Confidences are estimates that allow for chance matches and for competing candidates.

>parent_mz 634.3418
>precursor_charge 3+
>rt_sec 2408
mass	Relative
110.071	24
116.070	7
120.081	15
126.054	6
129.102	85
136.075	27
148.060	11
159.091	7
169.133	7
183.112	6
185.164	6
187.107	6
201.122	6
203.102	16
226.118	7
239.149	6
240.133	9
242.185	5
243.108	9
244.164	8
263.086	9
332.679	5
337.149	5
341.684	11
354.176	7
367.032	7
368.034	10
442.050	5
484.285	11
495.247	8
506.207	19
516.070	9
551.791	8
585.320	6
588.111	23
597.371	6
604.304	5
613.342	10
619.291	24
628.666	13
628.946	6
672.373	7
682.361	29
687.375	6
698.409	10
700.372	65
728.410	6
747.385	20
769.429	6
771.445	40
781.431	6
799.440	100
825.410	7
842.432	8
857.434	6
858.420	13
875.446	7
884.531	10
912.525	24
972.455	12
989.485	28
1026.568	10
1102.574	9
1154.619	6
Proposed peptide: NARGLTSVINQKLKDDE, high
Modifications: none
Elemental formula: C79H137N25O29
Monoisotopic mass: 1900.0014 Da
Mass error: +1.1 ppm
Explained intensity: 60%
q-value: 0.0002
Measured neutral mass: 1900.004 Da
Peak assignments: {"148.06": "y1", "263.09": "y2", "506.21": "y4", "619.29": "y5", "747.39": "y6", "875.45": "y7", "989.49": "y8", "495.25": "y8++", "1102.57": "y9", "551.79": "y9++", "613.34": "b6", "700.37": "b7", "799.44": "b8", "912.53": "b9", "1026.57": "b10", "1154.62": "b11", "698.41": "b13++", "857.43": "y7-H2O", "858.42": "y7-NH3", "972.46": "y8-NH3", "682.36": "b7-H2O", "341.68": "b7-H2O++", "781.43": "b8-H2O", "672.37": "a7", "771.45": "a8", "884.53": "a9", "628.67": "prec-NH3+++", "187.11": "internal-SV", "242.19": "internal-KL", "243.11": "internal-NQ", "484.29": "internal-INQK"}

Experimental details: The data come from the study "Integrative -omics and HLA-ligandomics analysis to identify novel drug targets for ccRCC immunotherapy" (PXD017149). Source organism: Homo sapiens. Sample details: material: tumor tissue; clinical group: clear cell renal cell carcinoma; extract: HLA class II peptides (Tü39 and L243 immunoprecipitation). Proteolytic digestion was not part of the sample preparation. Fragmentation: HCD; instrument: LTQ Orbitrap.